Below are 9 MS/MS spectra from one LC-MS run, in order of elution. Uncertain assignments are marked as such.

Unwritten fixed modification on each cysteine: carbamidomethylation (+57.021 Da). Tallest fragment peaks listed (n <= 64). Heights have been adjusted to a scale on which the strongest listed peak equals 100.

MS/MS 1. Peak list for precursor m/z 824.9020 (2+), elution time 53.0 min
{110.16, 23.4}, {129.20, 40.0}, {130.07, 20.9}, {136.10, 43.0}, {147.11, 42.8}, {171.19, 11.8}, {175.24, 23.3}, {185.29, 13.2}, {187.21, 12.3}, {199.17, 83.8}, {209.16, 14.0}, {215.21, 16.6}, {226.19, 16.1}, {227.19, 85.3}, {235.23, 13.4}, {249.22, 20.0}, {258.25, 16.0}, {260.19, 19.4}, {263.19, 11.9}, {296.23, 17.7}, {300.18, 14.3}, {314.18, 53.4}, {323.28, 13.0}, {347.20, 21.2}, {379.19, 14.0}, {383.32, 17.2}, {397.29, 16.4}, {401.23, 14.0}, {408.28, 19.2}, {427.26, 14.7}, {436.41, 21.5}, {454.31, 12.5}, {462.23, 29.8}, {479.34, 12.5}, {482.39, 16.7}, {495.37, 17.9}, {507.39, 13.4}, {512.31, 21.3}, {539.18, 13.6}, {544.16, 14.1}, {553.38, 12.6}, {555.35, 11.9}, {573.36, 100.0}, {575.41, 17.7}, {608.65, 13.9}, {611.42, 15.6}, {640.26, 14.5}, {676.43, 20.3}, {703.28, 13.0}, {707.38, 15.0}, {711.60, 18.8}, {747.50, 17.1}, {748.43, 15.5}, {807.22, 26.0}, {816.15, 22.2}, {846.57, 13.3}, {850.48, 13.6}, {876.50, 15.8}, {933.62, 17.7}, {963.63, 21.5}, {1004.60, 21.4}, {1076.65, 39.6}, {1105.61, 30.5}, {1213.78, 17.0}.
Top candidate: PESTETASVATIDAEK (prob. 99%)
Elemental formula: C68H113N17O30; Monoisotopic mass: 1647.7839 Da; Share of listed intensity explained: 41%; Bond coverage: 12 of 15; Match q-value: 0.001
Assignments: {"129.20": "y1-H2O", "147.11": "y1", "199.17": "a2", "209.16": "b2-H2O", "227.19": "b2", "296.23": "b3-H2O", "314.18": "b3", "347.20": "y3", "397.29": "b4-H2O", "462.23": "y4", "544.16": "b5", "553.38": "y11(2+)", "575.41": "y5", "676.43": "y6", "747.50": "y7", "816.15": "precursor-H2O(2+)", "846.57": "y8", "933.62": "y9", "1004.60": "y10", "1105.61": "y11"}

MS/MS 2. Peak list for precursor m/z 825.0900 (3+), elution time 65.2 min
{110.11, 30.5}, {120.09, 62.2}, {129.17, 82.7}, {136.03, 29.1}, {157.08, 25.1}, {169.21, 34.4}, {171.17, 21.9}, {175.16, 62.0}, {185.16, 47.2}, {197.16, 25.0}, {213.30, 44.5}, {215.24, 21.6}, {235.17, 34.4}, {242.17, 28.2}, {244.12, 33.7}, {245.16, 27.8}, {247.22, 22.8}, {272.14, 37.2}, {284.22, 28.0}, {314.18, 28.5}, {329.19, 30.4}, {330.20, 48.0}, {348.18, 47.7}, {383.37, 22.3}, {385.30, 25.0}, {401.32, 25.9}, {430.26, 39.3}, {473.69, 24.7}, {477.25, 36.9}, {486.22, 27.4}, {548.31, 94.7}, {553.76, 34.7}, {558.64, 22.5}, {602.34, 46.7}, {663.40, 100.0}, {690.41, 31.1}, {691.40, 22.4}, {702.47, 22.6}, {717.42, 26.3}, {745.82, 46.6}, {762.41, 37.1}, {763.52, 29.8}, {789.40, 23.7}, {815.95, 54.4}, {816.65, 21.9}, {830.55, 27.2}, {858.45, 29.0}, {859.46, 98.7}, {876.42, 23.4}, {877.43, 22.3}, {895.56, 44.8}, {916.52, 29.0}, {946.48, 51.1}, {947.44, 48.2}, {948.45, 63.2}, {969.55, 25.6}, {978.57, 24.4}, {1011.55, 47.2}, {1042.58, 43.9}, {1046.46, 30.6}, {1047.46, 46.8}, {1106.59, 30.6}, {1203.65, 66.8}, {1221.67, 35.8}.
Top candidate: LVLKPGESAFIGADESPVN[Deamidated]ASGTGR (prob. 90%)
Elemental formula: C107H173N29O38; Monoisotopic mass: 2472.2496 Da; Share of listed intensity explained: 35%; Bond coverage: 9 of 24; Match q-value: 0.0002
Assignments: {"120.09": "F immonium", "157.08": "y1-H2O", "175.16": "y1", "185.16": "a2", "213.30": "b2", "215.24": "y2-NH3", "430.26": "y9(2+)", "473.69": "y10(2+)", "477.25": "y5", "548.31": "y6", "663.40": "y7", "762.41": "y8", "816.65": "y17-H2O(2+)", "859.46": "y9", "895.56": "b9", "946.48": "y10", "1042.58": "b10 or b21(2+)"}

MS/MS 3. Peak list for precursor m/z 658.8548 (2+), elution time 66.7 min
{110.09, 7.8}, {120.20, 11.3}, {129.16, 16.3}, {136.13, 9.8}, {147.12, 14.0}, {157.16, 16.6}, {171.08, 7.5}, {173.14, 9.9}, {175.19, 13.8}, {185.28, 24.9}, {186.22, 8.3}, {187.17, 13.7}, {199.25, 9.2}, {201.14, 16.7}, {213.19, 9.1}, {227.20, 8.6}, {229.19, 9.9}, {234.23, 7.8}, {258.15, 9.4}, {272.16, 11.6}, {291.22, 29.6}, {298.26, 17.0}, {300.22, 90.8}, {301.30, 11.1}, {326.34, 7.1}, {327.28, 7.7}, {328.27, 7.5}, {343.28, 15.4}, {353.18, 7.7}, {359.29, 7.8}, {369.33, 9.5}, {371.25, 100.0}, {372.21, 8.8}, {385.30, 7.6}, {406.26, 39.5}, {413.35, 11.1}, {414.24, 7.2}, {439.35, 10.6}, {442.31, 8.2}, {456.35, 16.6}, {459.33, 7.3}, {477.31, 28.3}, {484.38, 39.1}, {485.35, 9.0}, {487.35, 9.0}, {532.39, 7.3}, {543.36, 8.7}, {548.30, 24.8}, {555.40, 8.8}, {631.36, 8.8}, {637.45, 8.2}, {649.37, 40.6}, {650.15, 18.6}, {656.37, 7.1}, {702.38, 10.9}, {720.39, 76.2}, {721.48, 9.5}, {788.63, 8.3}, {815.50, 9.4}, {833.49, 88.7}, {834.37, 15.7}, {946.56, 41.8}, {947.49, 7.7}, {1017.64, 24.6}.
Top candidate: ADIAIIATAAN[Deamidated]GSK (prob. 99%)
Elemental formula: C56H97N15O21; Monoisotopic mass: 1315.6983 Da; Share of listed intensity explained: 69%; Bond coverage: 12 of 13; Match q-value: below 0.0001
Assignments: {"129.16": "y1-H2O", "147.12": "y1", "187.17": "b2", "234.23": "y2", "272.16": "a3", "291.22": "y3", "300.22": "b3", "343.28": "a4", "353.18": "b4-H2O", "371.25": "b4", "372.21": "b4 iso1", "406.26": "y4", "456.35": "a5", "459.33": "y5-H2O", "477.31": "y5", "484.38": "b5", "485.35": "b5 iso1", "548.30": "y6", "631.36": "y7-H2O", "649.37": "y7", "702.38": "y8-H2O", "720.39": "y8", "721.48": "y8 iso1", "815.50": "y9-H2O", "833.49": "y9", "834.37": "y9 iso1", "946.56": "y10", "947.49": "y10 iso1", "1017.64": "y11"}

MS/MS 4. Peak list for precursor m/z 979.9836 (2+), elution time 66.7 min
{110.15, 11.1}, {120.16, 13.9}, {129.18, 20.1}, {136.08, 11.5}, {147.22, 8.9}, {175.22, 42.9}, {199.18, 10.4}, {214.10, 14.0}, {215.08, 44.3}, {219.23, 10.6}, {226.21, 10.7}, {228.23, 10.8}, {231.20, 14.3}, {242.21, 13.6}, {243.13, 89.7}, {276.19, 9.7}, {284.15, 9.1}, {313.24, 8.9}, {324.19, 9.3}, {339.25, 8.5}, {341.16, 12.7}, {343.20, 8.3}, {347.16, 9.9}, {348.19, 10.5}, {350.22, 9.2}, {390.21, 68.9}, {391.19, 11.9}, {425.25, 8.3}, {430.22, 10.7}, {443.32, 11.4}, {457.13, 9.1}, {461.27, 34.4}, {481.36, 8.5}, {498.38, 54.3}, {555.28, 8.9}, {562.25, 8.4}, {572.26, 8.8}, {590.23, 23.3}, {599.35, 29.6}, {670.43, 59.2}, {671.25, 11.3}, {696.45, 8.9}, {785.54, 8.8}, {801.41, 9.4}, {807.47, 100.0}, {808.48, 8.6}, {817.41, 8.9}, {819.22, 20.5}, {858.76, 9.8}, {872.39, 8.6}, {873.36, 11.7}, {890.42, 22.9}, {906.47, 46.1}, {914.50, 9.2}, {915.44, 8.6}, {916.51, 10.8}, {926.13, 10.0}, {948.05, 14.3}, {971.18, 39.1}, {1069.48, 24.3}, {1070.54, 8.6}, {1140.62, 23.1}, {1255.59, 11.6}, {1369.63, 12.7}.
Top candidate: [Delta:H(2)C(2)]-SEFAENDAYVHATPLIR (prob. 80%) or none of these (prob. 20%)
Assignments: {"110.15": "H immonium", "120.16": "F immonium", "136.08": "Y immonium", "175.22": "y1", "215.08": "a2", "243.13": "b2", "390.21": "b3", "391.19": "b3 iso1", "443.32": "b4-H2O", "461.27": "b4", "481.36": "y4-NH3", "498.38": "y4", "562.25": "a5", "572.26": "b5-H2O", "590.23": "b5", "599.35": "y5", "670.43": "y6", "671.25": "y6 iso1", "785.54": "y14(2+)", "801.41": "b7-H2O", "807.47": "y7", "808.48": "y7 iso1", "819.22": "b7", "872.39": "b8-H2O", "873.36": "b8-NH3", "890.42": "b8", "906.47": "y8", "971.18": "precursor-H2O(2+)", "1069.48": "y9", "1070.54": "y9 iso1", "1140.62": "y10", "1255.59": "y11", "1369.63": "y12"}

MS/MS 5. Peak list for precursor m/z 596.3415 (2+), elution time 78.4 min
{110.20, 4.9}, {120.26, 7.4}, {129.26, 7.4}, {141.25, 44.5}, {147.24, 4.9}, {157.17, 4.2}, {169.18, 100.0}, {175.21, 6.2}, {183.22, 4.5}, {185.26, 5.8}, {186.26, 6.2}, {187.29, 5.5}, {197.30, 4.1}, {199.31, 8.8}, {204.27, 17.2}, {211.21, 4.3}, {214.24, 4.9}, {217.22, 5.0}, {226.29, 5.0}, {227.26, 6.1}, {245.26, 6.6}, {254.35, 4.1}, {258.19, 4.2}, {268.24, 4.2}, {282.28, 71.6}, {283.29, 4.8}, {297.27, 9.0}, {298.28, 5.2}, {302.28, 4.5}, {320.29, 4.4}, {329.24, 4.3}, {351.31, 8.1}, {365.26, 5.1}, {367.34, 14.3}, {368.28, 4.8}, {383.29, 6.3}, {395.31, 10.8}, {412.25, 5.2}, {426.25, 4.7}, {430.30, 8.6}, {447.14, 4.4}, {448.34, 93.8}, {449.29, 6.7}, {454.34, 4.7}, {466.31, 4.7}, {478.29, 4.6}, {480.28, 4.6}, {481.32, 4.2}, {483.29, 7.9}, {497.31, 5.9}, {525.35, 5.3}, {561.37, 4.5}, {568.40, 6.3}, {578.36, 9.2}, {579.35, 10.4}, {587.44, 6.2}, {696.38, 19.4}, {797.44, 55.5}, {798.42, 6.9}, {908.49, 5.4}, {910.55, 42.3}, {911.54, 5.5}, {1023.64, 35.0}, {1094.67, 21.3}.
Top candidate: PALLTTFPFGK (prob. 99%)
Elemental formula: C59H90N12O14; Monoisotopic mass: 1190.6699 Da; Share of listed intensity explained: 75%; Bond coverage: 9 of 10; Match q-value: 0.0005
Assignments: {"120.26": "F immonium", "141.25": "a2", "147.24": "y1", "169.18": "b2", "186.26": "y2-H2O", "204.27": "y2", "254.35": "a3", "282.28": "b3", "351.31": "y3", "367.34": "a4", "395.31": "b4", "430.30": "y4-H2O", "448.34": "y4", "449.29": "y4 iso1", "478.29": "b5-H2O", "578.36": "y5-NH3", "579.35": "b6-H2O", "587.44": "precursor-H2O(2+)", "696.38": "y6", "797.44": "y7", "798.42": "y7 iso1", "910.55": "y8", "911.54": "y8 iso1", "1023.64": "y9", "1094.67": "y10"}

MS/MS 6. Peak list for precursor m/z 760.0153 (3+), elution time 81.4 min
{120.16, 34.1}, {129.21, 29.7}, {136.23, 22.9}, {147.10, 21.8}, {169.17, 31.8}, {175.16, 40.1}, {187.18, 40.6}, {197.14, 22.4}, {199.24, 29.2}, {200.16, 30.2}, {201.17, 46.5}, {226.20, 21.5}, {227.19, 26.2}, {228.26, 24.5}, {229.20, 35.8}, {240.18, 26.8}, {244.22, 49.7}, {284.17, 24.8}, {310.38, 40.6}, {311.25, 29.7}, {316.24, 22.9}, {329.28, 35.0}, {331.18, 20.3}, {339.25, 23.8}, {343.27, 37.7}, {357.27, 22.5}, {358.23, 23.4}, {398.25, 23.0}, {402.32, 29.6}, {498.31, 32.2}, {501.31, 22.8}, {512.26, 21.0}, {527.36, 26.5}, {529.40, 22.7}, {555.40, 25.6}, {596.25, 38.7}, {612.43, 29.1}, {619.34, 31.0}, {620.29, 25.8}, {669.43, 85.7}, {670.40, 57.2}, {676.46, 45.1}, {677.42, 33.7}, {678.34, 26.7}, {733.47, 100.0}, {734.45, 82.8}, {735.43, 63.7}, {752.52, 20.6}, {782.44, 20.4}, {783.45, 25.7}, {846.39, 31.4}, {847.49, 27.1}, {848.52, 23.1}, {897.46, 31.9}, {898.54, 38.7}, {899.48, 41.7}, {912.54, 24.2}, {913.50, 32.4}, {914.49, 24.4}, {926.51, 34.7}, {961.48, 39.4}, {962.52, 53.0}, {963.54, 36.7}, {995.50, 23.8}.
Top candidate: EGCSLEDAVENIDIGGPTM[Oxidation]VR (prob. 90%)
Elemental formula: C92H152N26O37S2; Monoisotopic mass: 2277.0253 Da; Share of listed intensity explained: 18%; Bond coverage: 6 of 20
Assignments: {"169.17": "b2-H2O", "175.16": "y1", "187.18": "b2", "310.38": "y5(2+)", "619.34": "y5", "676.46": "y6", "733.47": "y7", "846.39": "y8", "961.48": "b9 or y9"}

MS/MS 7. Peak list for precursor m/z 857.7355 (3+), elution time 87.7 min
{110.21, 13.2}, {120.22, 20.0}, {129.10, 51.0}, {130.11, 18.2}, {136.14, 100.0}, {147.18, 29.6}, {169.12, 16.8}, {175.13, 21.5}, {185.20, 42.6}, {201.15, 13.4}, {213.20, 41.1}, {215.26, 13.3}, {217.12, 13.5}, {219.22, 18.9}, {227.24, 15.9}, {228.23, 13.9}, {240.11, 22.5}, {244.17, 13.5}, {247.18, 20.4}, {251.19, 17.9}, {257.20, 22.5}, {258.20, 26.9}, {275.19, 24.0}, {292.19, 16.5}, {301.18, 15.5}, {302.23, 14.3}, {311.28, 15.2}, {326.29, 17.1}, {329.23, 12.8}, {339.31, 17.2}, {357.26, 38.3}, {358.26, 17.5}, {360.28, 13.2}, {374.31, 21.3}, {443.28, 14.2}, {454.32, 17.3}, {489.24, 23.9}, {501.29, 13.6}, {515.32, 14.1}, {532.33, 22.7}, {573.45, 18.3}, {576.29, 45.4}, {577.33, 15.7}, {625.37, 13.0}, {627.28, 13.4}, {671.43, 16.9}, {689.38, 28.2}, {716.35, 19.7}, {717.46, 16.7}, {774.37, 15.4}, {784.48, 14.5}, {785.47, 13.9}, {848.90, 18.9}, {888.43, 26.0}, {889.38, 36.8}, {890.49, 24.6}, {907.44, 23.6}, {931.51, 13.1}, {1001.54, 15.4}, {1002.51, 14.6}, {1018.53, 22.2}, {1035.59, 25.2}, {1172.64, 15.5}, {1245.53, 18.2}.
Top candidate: KVEPFDGDLEDYQQW[Dioxidation]LSDVQK (prob. 90%)
Elemental formula: C114H167N27O41; Monoisotopic mass: 2570.1813 Da; Share of listed intensity explained: 51%; Bond coverage: 16 of 20; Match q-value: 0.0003
Assignments: {"120.22": "F immonium", "129.10": "y1-H2O", "136.14": "Y immonium", "147.18": "y1", "257.20": "y2-H2O", "258.20": "y2-NH3", "275.19": "y2", "301.18": "b5(2+)", "329.23": "a3", "339.31": "b3-H2O", "357.26": "b3", "374.31": "y3", "454.32": "b4", "489.24": "y4", "501.29": "b9(2+)", "576.29": "y5", "577.33": "y5 iso1", "671.43": "y6-H2O", "689.38": "y6", "716.35": "b6", "888.43": "b8", "907.44": "y7", "1001.54": "b9", "1018.53": "y8-NH3", "1035.59": "y8", "1172.64": "y19(2+)", "1245.53": "b11"}

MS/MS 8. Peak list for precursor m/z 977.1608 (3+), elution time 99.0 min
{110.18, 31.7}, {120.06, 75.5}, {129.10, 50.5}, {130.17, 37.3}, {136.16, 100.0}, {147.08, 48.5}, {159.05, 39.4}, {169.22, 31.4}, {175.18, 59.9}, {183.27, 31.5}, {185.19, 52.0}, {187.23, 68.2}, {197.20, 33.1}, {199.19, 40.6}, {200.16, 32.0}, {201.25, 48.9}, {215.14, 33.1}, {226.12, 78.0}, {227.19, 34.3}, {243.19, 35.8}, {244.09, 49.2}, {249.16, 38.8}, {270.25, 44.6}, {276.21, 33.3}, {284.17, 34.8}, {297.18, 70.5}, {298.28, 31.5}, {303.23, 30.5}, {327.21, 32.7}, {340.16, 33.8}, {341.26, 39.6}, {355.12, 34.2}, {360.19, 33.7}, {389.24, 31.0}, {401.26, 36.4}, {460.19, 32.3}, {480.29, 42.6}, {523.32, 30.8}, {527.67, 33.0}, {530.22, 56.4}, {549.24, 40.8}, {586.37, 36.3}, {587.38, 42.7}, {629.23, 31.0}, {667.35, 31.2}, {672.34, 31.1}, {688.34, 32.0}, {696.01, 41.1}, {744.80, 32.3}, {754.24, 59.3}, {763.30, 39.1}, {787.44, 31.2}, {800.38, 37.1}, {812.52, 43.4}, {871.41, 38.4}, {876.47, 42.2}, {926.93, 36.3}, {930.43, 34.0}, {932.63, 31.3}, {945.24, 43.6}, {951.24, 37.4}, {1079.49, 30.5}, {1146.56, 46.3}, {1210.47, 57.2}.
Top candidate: EPIAECHM[Oxidation]LLPQAYLGNVITLCIEK isolated at M+1 (prob. 90%)
Elemental formula: C129H210N32O39S3; Monoisotopic mass: 2927.4595 Da; Share of listed intensity explained: 21%; Bond coverage: 9 of 24; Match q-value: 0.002
Assignments: {"110.18": "H immonium", "129.10": "y1-H2O", "136.16": "Y immonium", "147.08": "y1", "276.21": "y2", "340.16": "b3", "389.24": "y3", "549.24": "y4", "763.30": "y6", "876.47": "y7", "1146.56": "y10", "1210.47": "b10"}

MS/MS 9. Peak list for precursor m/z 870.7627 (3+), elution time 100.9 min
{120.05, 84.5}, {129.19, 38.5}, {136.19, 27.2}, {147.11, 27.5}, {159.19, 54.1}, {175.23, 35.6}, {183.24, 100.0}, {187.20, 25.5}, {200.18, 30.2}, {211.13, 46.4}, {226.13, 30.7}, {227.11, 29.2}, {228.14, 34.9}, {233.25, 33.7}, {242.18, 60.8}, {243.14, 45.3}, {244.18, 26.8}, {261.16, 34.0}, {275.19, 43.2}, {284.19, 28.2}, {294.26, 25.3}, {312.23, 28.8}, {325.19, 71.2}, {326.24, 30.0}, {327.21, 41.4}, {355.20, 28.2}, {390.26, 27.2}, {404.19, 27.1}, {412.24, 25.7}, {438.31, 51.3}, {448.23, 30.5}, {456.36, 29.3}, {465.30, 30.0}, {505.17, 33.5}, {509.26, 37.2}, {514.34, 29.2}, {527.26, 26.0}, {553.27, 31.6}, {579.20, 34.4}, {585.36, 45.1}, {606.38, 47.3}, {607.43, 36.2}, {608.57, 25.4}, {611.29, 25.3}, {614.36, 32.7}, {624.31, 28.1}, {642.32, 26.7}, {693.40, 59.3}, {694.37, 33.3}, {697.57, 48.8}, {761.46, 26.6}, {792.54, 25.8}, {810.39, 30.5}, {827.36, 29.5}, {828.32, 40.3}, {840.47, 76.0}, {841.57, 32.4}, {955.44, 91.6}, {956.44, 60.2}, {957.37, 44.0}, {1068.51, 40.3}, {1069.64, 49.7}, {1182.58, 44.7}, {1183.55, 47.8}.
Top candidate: SGPLTANWFNQPLNLDFSTTEGAK isolated at M+2 (prob. 98%)
Elemental formula: C117H174N30O38; Monoisotopic mass: 2607.2605 Da; Share of listed intensity explained: 43%; Bond coverage: 14 of 23; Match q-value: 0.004
Assignments: {"120.05": "F immonium", "147.11": "y1", "159.19": "W immonium", "200.18": "y2-H2O", "242.18": "b3", "275.19": "y3", "355.20": "b4", "404.19": "y4", "438.31": "b5-H2O", "456.36": "b5", "505.17": "y5", "509.26": "b6-H2O", "527.26": "b6", "606.38": "y6", "624.31": "b7-NH3", "693.40": "y7", "694.37": "y7 iso1", "827.36": "b8 or b15(2+)", "840.47": "y8", "841.57": "y8 iso1", "955.44": "y9", "956.44": "y9 iso1", "1068.51": "y10", "1182.58": "y11"}

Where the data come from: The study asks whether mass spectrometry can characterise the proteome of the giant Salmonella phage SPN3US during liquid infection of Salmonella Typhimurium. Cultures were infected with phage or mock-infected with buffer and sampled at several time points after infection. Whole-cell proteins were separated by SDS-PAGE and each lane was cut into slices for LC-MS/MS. Sample conditions: organism: Salmonella enterica serovar Typhimurium; material: cells; medium: M9CA medium with glucose. Digestion was done with trypsin. MS instrument: Orbitrap Fusion Lumos. Fragment masses are of low resolution, good to about 0.5 m/z.